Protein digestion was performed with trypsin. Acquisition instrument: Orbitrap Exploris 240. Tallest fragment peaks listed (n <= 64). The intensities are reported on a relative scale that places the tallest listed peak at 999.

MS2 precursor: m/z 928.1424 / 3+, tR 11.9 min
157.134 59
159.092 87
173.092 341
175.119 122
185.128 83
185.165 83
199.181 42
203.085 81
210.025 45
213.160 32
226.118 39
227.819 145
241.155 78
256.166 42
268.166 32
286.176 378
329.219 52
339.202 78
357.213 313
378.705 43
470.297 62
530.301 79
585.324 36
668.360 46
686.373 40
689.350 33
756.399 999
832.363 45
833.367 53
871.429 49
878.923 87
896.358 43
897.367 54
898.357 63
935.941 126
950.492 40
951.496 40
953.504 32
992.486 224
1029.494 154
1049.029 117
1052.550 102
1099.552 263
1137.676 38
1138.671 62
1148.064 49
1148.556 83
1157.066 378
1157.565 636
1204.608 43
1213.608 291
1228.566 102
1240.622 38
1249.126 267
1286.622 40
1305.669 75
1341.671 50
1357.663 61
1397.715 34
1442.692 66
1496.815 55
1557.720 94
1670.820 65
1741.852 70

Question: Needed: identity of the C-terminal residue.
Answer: Arginine, symbol R.

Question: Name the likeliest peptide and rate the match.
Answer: TALAIDTIINQRDAWATGDPEQQVR, almost certain, 99%

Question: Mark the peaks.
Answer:
  175.119 y1
  530.301 y4
  756.399 y6
  378.705 y6++
  871.429 y7
  1029.494 y9
  1286.622 y11
  878.923 y15++
  935.941 y16++
  992.486 y17++
  1049.029 y18++
  1099.552 y19++
  1157.066 y20++
  1213.608 y21++
  1249.126 y22++
  1305.669 y23++
  173.092 b2
  286.176 b3
  357.213 b4
  470.297 b5
  585.324 b6
  686.373 b7
  1496.815 b14
  1148.064 y20-H2O++
  1148.556 y20-NH3++
  1204.608 y21-H2O++
  1240.622 y22-NH3++
  268.166 b3-H2O
  339.202 b4-H2O
  668.360 b7-H2O
  329.219 a4
  157.134 int AL-CO
  185.128 int AL
  256.166 int ALA
  159.092 Imm-W
  1157.565 y20++ isotope

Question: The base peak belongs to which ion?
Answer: That peak, m/z 756.399, is y6: the last 6 residues (PEQQVR), charge 1+.